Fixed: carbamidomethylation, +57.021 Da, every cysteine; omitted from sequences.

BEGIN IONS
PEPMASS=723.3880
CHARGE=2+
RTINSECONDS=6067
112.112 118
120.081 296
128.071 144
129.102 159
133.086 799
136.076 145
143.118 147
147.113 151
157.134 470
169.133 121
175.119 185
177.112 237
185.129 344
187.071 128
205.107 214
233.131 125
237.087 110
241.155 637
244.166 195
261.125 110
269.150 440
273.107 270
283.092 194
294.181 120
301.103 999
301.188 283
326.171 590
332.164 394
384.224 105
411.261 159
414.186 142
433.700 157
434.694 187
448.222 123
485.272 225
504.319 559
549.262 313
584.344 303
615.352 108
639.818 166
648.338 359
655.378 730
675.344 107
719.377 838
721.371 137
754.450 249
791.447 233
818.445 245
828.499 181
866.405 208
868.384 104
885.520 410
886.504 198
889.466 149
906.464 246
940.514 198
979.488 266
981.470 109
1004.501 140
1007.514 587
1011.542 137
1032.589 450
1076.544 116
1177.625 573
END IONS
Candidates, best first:
1. (ac)-EEIFGPVQPLFK, highly likely, 85%
Molecular formula: C70H104N14O19
Theoretical neutral mass: 1444.7602 Da
Explained intensity: 23%
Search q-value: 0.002
Protein match: Aldehyde dehydrogenase X, mitochondrial (Aldh1b1, Q9CZS1)
Residues: 417-428
Species: Mus musculus
Precursor neutral mass: 1444.761 Da
Assignments:
- y1, 147.113
- y2, 294.181
- y4, 504.319
- y7, 828.499
- y8, 885.520
- y9, 1032.589
- b2, 301.103
- b3, 414.186
- y1-H2O, 129.102
- y5-NH3, 615.352
- b2-H2O, 283.092
- a2, 273.107
- F immonium, 120.081

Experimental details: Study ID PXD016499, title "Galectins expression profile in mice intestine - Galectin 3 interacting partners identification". Sample: Mus musculus. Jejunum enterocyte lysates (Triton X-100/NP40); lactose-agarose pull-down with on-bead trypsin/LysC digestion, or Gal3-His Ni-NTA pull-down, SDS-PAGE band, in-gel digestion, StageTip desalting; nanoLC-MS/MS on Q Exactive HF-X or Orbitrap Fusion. Conditions of this sample: strain: C57BL/6; material: jejunum enterocytes. Proteins were proteolysed with trypsin. The spectra were recorded with HCD fragmentation.